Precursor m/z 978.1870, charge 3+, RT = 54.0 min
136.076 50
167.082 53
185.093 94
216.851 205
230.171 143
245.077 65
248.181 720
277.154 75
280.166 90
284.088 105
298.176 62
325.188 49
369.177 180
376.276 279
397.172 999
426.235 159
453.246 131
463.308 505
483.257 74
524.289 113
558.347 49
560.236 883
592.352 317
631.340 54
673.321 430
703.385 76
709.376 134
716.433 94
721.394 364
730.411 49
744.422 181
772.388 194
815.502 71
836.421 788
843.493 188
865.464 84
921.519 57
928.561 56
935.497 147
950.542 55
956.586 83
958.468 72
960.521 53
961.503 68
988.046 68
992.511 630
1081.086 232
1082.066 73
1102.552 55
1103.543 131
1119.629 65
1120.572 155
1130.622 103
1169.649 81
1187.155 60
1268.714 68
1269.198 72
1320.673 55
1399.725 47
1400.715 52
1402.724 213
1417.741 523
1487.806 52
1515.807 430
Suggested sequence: [TMT6plex]-GN[Ammonia-loss]EIYLVWSQLPSLQGVDEESK[TMT6plex]
P(correct): 45%
Alternatives: [TMT6plex]-GNEIYLVWSQ[Ammonia-loss]LPSLQGVDEESK[TMT6plex] 25%; anything else 30%
Precursor neutral mass: 2931.539 Da
Marked peaks (first sequence): 136.076 imm Y | 167.082 int(PS-H2O) | 185.093 int(PS) | 230.171 cleaved tag | 245.077 int(DE) | 277.154 int(IY) | 280.166 int(LPS-H2O) | 298.176 int(LPS) | 376.276 y1 | 426.235 int(SQLP) | 463.308 y2 | 483.257 int(PSLQG) | 592.352 y3 | 703.385 y4-H2O | 709.376 y11 2+ | 721.394 y4 | 836.421 y5 | 935.497 y6 | 992.511 y7 | 1102.552 y8-H2O | 1103.543 y8-NH3 | 1120.572 y8 | 1399.725 y11-H2O | 1400.715 y11-NH3 | 1402.724 b10 | 1417.741 y11 | 1487.806 a11 | 1515.807 b11

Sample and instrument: Sample species: Rattus norvegicus. Sample details: material: adenohypophysis; multiplexed conditions: negative control and GnRH (gonadorelin) treated. The sample was digested using trypsin. The instrument in this experiment was Q Exactive HF; ions were fragmented by HCD.